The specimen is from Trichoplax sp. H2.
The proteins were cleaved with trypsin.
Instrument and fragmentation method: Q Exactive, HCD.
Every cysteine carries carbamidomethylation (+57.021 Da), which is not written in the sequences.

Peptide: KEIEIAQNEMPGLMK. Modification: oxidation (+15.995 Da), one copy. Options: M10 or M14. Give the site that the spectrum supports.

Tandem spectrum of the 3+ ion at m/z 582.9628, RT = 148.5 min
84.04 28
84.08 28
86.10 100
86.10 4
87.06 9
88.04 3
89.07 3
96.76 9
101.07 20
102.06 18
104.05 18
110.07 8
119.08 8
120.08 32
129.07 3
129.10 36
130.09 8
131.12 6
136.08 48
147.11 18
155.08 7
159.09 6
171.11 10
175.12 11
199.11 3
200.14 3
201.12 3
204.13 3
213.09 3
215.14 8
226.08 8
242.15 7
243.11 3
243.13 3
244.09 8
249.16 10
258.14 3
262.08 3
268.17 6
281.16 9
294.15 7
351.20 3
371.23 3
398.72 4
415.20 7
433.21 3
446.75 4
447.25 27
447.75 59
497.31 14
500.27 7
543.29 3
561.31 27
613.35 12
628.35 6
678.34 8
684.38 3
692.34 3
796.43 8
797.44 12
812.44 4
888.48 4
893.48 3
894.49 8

The observation of y5++ at 281.16, y2 at 294.15 and y5 at 561.31 is consistent with M14 and inconsistent with M10. Modification site M14, peptide KEIEIAQNEMPGLM[Oxidation]K.

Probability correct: 99%
Fragment matches: L/I immonium (86.10) | y1-H2O (129.10) | K-NH3 immonium (84.08) | E-H2O immonium (84.04) | y5 (561.31) | Q immonium (101.07) | M immonium (104.05) | y1 (147.11) | E immonium (102.06) | y5-CH4SO (497.31) | b5 (613.35) | y5-CH4SO++ (249.16) | N immonium (87.06) | y5++ (281.16) | y1-NH3 (130.09) | b4 (500.27) | int. PGLM[Oxidation] (415.20) | y2 (294.15) | y6-CH4SO (628.35) | int. PGL (268.17) | b7 (812.44) | y6 (692.34) | b6 (684.38) | b2 (258.14) | b3 (371.23)